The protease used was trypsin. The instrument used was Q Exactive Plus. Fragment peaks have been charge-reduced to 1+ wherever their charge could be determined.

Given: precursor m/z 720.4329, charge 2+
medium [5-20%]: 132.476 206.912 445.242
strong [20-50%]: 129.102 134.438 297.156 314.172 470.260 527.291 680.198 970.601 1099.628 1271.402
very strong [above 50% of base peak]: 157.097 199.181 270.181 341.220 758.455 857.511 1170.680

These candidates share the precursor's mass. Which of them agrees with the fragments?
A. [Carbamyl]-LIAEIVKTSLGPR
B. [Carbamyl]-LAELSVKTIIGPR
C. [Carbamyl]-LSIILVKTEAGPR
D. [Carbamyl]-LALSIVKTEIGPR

The answer is [Carbamyl]-LIAEIVKTSLGPR, option A. Ion types: b and y; matched: 8 for A, 3 for B, 1 for C and 3 for D.

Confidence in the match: 85%
Identified fragments: a1+ (129.102) | b1+ (157.097) | b2+ (270.181) | int(IAE) (314.172) | b3+ (341.220) | b4+ (470.260) | y7+ (758.455) | y8+ (857.511) | y9+ (970.601) | y11+ (1170.680)